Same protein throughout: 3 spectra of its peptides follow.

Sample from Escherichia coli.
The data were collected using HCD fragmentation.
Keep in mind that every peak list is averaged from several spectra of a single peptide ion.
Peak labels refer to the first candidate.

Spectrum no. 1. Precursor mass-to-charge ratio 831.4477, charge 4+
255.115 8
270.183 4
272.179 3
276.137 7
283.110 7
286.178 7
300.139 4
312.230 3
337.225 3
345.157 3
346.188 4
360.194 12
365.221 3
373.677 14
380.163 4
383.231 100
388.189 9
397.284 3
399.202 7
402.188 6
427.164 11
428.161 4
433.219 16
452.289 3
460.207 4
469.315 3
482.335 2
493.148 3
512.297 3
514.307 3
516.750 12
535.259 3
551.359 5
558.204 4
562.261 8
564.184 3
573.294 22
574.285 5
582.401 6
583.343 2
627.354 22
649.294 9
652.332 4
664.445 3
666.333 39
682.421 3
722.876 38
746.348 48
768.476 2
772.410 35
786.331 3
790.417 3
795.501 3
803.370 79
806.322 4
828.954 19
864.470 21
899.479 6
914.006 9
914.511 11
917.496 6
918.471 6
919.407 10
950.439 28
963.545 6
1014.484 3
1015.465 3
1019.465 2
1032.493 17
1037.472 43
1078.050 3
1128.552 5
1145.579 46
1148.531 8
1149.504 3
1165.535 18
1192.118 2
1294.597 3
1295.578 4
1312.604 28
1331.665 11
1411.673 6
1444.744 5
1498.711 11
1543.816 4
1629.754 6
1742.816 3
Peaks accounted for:
* 270.183 = internal AVV
* 312.230 = internal VVL
* 346.188 = y3+
* 373.677 = y7++
* 397.284 = internal LVIA
* 402.188 = y8++
* 433.219 = y4+
* 469.315 = internal KNLI
* 562.261 = y5+
* 649.294 = y6+
* 746.348 = y7+
* 786.331 = y8-NH3+
* 803.370 = y8+
* 950.439 = y9+
* 1019.465 = y10-H2O+
* 1037.472 = y10+
* 1165.535 = y11+
* 1294.597 = y12-H2O+
* 1295.578 = y12-NH3+
* 1312.604 = y12+
* 1411.673 = y13+
* 1498.711 = y14+
* 1629.754 = y15+
* 1742.816 = y16+
Suggested sequence: M(ox)AKNLILWLVIAVVLMSVFQSFGPSESNGR (98%)

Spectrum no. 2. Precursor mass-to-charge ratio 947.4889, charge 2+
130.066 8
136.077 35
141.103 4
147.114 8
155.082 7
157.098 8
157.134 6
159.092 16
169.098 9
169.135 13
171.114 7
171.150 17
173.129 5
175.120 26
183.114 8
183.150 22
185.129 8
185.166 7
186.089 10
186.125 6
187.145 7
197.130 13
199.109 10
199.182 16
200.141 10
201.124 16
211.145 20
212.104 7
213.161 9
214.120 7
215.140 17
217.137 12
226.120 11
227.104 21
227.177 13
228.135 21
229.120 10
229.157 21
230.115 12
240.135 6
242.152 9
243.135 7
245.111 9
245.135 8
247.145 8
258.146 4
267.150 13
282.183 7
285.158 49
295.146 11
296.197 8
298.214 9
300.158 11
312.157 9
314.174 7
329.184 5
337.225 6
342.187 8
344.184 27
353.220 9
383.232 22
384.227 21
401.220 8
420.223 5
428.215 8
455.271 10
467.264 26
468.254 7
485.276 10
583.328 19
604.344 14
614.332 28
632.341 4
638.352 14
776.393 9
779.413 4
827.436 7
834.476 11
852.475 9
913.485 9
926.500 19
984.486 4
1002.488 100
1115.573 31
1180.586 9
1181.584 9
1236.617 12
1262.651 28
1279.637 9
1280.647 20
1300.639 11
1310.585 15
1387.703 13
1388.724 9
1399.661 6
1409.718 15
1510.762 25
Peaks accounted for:
* 175.120 = y1+
* 200.141 = a2+
* 228.135 = b2+
* 240.135 = internal GVT-H2O
* 258.146 = internal GVT
* 267.150 = b3-H2O+
* 285.158 = b3+
* 300.158 = internal DAI
* 384.227 = b4+
* 420.223 = y4+
* 467.264 = b5-H2O+
* 485.276 = b5+
* 604.344 = y6+
* 614.332 = b6-H2O+
* 632.341 = b6+
* 776.393 = y8+
* 779.413 = b7+
* 984.486 = y10-H2O+
* 1002.488 = y10+
* 1115.573 = y11+
* 1262.651 = y12+
* 1409.718 = y13+
* 1510.762 = y14+
Suggested sequence: (carb)-ALGVTFFLPEGDAISASR (99%)

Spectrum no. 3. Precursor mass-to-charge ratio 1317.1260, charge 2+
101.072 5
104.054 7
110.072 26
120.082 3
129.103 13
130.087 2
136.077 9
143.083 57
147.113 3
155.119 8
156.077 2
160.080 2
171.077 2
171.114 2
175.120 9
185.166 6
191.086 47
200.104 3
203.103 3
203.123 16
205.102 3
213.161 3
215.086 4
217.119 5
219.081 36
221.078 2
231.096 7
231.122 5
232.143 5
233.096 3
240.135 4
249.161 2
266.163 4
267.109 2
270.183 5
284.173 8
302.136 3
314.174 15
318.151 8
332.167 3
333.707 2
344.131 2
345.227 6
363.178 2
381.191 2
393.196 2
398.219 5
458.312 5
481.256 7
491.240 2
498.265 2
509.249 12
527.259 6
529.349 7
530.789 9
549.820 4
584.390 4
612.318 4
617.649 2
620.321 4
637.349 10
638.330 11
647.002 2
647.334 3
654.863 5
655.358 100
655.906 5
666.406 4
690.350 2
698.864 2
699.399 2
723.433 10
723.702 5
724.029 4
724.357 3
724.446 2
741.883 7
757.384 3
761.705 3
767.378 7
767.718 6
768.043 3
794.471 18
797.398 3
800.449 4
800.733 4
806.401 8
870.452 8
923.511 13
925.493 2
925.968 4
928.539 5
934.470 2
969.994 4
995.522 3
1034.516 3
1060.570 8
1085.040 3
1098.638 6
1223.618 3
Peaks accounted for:
* 101.072 = imm(Q)
* 104.054 = imm(M)
* 110.072 = imm(H)
* 136.077 = imm(Y)
* 175.120 = y1+
* 191.086 = a2+
* 219.081 = b2+
* 232.143 = y2+
* 302.136 = internal TEA
* 318.151 = b3+
* 345.227 = y3+
* 458.312 = y4+
* 529.349 = y5+
* 666.406 = y6+
* 723.433 = y7+
* 741.883 = y14++
* 794.471 = y8+
* 797.398 = y15-H2O++
* 806.401 = y15++
* 870.452 = y16++
* 923.511 = y9+
* 925.968 = y17-NH3++
* 934.470 = y17++
* 969.994 = y18++
* 1034.516 = y19++
* 1060.570 = y10+
* 1085.040 = y20++
* 1223.618 = y11+
Suggested sequence: SMVM(ox)TEAQKESTAYHEAGHAIIGR (99%)

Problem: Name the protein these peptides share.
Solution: ATP-dependent zinc metalloprotease FtsH (ftsH, P0AAI3).

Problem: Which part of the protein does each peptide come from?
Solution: MAKNLILWLVIAVVLMSVFQSFGPSESNGR (1-30), SMVMTEAQKESTAYHEAGHAIIGR (400-423), ALGVTFFLPEGDAISASR (442-459).

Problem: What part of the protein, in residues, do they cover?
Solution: Together they cover 72 out of 644 residues (11%).